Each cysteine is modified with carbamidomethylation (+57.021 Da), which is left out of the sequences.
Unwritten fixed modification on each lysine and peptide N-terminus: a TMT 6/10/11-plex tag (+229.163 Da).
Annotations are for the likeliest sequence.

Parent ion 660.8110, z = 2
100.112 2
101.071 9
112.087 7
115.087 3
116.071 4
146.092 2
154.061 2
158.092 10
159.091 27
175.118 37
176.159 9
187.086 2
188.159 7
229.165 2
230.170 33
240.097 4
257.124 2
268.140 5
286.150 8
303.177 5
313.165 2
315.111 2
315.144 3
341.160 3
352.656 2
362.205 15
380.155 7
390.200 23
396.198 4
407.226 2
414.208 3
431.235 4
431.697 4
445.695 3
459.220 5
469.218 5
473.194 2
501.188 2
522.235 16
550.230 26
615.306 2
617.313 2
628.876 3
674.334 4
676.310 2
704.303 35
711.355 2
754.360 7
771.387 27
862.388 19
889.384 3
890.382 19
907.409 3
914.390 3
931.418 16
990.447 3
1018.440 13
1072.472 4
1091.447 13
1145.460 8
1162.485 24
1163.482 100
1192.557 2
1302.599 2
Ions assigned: Imm-Q (101.071); Imm-R-NH3 (112.087); y(1)-NH3 (158.092); Imm-W (159.091); y(1) (175.118); tag ion (230.170); internal-QQ (257.124); y(2)-NH3 (286.150); y(2) (303.177); internal-CPG (315.111); internal-WQ (315.144); internal-PGW (341.160); a(1) (362.205); b(1) (390.200); y(3)-NH3 (414.208); y(3) (431.235); internal-PGWQ (469.218); internal-CPGW (501.188); a(2) (522.235); b(2) (550.230); y(4) (617.313); y(5) (674.334); a(4) (676.310); b(4) (704.303); y(6)-NH3 (754.360); y(6) (771.387); a(5) (862.388); b(5) (890.382); y(7)-NH3 (914.390); y(7) (931.418); a(6) (990.447); b(6) (1018.440)
Top candidate: CCPGWQQR (prob. 0.99)
Modified residues: only the fixed ones | Monoisotopic mass: 1319.6066 Da | Matched intensity: 62% | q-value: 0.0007 | Taxon: Nematostella vectensis | Measured neutral mass: 1319.607 Da | Peptide ends: one end was not made by the enzyme | Order not shown by the fragments: none

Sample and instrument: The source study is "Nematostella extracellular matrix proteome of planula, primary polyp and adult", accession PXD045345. The sample was sourced from Nematostella vectensis. Sample conditions: material: decellularized mesoglea (extracellular matrix). The peptides come from proteins digested with trypsin. The data come from Q Exactive.